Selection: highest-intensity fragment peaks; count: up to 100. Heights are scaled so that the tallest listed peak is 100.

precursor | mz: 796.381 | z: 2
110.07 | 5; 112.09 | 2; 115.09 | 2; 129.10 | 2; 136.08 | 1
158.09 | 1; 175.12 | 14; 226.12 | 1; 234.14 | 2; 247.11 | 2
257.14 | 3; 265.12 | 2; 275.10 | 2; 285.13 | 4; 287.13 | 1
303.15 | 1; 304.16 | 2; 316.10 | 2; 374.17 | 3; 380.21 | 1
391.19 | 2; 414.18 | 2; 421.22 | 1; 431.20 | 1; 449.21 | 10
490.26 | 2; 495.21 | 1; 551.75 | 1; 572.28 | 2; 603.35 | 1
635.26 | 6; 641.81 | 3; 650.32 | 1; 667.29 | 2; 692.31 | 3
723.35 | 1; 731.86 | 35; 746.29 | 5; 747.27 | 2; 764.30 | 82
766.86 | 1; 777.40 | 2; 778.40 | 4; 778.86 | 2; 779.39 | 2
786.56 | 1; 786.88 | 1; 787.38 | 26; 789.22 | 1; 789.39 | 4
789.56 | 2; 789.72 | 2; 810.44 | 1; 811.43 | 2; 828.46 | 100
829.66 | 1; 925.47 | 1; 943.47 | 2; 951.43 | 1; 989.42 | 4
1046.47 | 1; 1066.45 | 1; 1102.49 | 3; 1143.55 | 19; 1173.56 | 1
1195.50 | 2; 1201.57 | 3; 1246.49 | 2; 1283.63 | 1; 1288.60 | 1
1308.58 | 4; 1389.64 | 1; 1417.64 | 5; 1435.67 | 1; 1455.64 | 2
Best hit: EYRPCDPQLVSER, probability 99%
Mods: none
Formula: C67H106N20O23S
Theoretical neutral mass: 1590.7460 Da
Matched intensity: 82%
Measured neutral mass: 1590.747 Da
Ion assignments: y1 +R = 175.12; y2 +E = 304.16; y3 +S = 391.19; y4 +V = 490.26; y5 +L = 603.35; y7 +PQ = 828.46; y8 +D = 943.47; y10 +PC = 1143.55; y10²⁺ = 572.28; y11²⁺ +R = 650.32; y12²⁺ +Y = 731.86; b3 +EYR = 449.21; b6 +PCD = 764.30; b8 +PQ = 989.42; b8²⁺ = 495.21; b9 +L = 1102.49; b9²⁺ = 551.75; b10 +V = 1201.57; b11 +S = 1288.60; b12 +E = 1417.64; y1-NH3 = 158.09; y2-NH3 = 287.13; y3-NH3 = 374.17; y7-H2O = 810.44; y7-NH3 = 811.43; y8-H2O = 925.47; y11-NH3²⁺ = 641.81; y12-NH3²⁺ = 723.35; b2-H2O = 275.10; b3-H2O = 431.20; b6-H2O = 746.29; b6-NH3 = 747.27; a2 = 265.12; a3 = 421.22; a12 = 1389.64; precursor-H2O²⁺ = 787.38; internal PQ = 226.12; internal PCD = 316.10; imm(R-NH3) = 112.09; imm(Y) = 136.08

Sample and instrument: Species in the dataset: Homo sapiens and Mus musculus. Experimental condition: strain: C57BL/6; material: cerebellum; genotype: wild type; extract: whole tissue lysate (8 M urea); method: Orbitrap Exploris 480. The protease used was trypsin. Method used for fragmentation: HCD.